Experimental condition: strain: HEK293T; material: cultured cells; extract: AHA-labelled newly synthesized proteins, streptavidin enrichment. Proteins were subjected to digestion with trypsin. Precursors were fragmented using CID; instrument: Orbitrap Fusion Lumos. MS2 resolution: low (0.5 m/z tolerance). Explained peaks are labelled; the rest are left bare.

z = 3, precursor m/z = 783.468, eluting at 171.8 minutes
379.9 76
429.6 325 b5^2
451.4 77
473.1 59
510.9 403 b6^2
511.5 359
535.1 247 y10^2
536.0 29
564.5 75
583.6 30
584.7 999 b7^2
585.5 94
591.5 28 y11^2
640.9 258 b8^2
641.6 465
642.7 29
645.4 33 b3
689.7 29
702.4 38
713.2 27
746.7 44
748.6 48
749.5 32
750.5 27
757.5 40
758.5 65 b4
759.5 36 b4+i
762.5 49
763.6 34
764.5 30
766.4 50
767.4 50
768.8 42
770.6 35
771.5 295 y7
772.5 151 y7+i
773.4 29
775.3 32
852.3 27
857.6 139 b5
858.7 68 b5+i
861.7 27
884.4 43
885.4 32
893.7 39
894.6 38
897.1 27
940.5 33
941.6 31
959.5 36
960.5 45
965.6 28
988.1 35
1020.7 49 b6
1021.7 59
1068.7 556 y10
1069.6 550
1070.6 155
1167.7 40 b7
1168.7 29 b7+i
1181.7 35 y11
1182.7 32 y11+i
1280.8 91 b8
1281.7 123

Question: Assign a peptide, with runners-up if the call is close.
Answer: [TMTpro]-LVQLVYFLPSLPADLLSR - 99%

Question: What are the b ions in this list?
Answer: b3, b4, b5, b6, b7 and b8.